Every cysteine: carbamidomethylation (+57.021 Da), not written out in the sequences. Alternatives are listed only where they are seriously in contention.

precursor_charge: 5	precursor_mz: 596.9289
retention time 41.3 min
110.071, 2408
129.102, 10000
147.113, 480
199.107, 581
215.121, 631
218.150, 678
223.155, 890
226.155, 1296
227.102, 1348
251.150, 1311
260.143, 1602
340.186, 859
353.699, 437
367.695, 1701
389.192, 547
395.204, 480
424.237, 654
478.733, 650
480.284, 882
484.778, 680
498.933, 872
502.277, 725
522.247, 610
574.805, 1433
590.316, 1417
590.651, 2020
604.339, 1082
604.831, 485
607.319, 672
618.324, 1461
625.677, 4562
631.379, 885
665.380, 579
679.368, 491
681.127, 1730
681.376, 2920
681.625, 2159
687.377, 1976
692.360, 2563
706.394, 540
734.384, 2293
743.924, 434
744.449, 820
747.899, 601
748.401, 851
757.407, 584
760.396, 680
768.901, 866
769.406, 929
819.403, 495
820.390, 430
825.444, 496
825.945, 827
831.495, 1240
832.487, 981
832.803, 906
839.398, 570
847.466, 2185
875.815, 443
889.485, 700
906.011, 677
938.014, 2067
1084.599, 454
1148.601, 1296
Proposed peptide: MKPELLSGHIPPGHIPKPIVM[+15.9949]PDYVAK 0.90
Chemical formula: C138H222N34O35S2
Calculated monoisotopic mass: 2979.6078 Da
Error: +0.1 ppm
Share of listed intensity explained: 48%
Backbone bonds with an ion: 12 of 26
Protein match: MARVEL domain-containing protein 2 (MARVELD2, Q8N4S9)
Species: Homo sapiens
Interpreted peaks:
110.071 → H immonium
129.102 → y1-H2O
147.113 → y1
218.150 → y2
260.143 → b2
340.186 → int PEL
389.192 → int PPGH
395.204 → int LSGH
480.284 → y4
498.933 → b14+++
502.277 → int PPGHI
574.805 → y10++
625.677 → y17+++
679.368 → b13++
687.377 → y12++
692.360 → y6
743.924 → y13++
747.899 → b14++
748.401 → b14++ isotope
839.398 → y7
889.485 → y16++
906.011 → y17-CH4SO++
938.014 → y17++
1084.599 → y10-CH4SO
1148.601 → y10

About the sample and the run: Source organism: Homo sapiens. enzyme=trypsin. Fragmentation type: HCD.